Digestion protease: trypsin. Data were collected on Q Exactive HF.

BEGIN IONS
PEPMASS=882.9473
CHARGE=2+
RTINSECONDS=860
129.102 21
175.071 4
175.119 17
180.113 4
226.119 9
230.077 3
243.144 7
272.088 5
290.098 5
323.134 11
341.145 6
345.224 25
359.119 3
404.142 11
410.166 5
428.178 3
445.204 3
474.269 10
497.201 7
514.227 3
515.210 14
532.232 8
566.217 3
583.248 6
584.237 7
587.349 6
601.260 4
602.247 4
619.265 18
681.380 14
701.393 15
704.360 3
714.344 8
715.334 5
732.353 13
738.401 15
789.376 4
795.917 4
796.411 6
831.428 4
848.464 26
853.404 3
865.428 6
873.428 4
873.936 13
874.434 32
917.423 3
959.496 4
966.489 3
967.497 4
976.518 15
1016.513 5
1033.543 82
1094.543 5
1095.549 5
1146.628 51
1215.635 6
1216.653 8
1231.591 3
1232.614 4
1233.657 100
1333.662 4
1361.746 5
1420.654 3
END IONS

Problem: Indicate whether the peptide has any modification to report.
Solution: No, none.

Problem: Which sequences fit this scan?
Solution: SSDNKSLGQFNLEGIR [0.99]

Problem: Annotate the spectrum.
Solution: 1233.657 (y11); 1033.543 (y9); 1146.628 (y10); 874.434 (precursor-NH3 2+); 848.464 (y7); 345.224 (y3); 619.265 (b6); 175.119 (y1); 701.393 (y6); 976.518 (y8); 738.401 (y13 2+); 515.210 (b5-NH3); 681.380 (y12 2+); 732.353 (b7); 873.936 (precursor-H2O 2+); 404.142 (b4); 474.269 (y4); 532.232 (b5); 714.344 (b7-H2O); 243.144 (NK internal); 587.349 (y5); 1215.635 (y11-H2O); 272.088 (b3-H2O); 290.098 (b3); 1016.513 (y9-NH3); 1361.746 (y12); 715.334 (b7-NH3); 795.917 (y14 2+); 831.428 (y7-NH3); 602.247 (b6-NH3); 601.260 (b6-H2O); 175.071 (b2); 959.496 (y8-NH3); 789.376 (b8); 704.360 (a7); 917.423 (b9); 514.227 (b5-H2O); 1420.654 (b13); 230.077 (DN internal); 445.204 (SDNK internal)

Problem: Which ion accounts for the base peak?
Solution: At m/z 1233.657: y11, corresponding to the last 11 residues (SLGQFNLEGIR), charge 1+.

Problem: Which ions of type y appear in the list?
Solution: y1, y3, y4, y5, y6, y7, y8, y9, y10, y11, y12, y13 and y14.

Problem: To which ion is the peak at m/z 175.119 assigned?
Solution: The annotation at m/z 175.119 is y1, which stands for the last residue (R), charge 1+.

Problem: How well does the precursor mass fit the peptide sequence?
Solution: Calc. m/z 882.9474, error -0.1 ppm.